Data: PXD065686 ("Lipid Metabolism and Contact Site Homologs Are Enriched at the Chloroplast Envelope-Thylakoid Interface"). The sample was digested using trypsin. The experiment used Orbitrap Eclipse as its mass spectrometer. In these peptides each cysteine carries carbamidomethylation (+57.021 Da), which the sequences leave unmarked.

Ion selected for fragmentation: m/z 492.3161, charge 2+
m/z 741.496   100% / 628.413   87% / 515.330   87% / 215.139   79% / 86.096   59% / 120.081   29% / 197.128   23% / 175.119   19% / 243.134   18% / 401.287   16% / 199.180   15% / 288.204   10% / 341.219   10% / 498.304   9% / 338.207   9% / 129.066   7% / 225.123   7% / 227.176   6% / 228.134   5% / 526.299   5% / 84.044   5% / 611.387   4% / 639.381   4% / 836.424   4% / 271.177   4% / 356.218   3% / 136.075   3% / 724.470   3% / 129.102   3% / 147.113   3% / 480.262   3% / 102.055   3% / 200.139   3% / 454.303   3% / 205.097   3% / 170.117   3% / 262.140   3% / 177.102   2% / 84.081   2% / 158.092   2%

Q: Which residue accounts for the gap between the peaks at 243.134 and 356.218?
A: Here the gap is 113.084, a match for leucine or isoleucine (L/I) with its residue mass of 113.084.

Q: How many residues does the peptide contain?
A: Peptide length = 8 residues.

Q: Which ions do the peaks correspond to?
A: 175.119 is y1, 288.204 is y2, 401.287 is y3, 515.330 is y4, 628.413 is y5, 741.496 is y6, 243.134 is b2, 356.218 is b3, 158.092 is y1-NH3, 271.177 is y2-NH3, 498.304 is y4-NH3, 611.387 is y5-NH3, 724.470 is y6-NH3, 225.123 is b2-H2O, 338.207 is b3-H2O, 102.055 is a1, 215.139 is a2, 199.180 is internal IL-CO, 200.139 is internal LN-CO, 227.176 is internal IL, 228.134 is internal LN, 341.219 is internal LLN, 454.303 is internal ILLN, 84.044 is immonium E-H2O, 86.096 is immonium L/I

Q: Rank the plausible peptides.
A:
  EILLNLLR [0.99]

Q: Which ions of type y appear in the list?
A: y1, y2, y3, y4, y5 and y6.

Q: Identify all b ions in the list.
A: b2 and b3.

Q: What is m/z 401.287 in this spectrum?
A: Assignment for m/z 401.287: y3, i.e. the last 3 residues (LLR), charge 1+.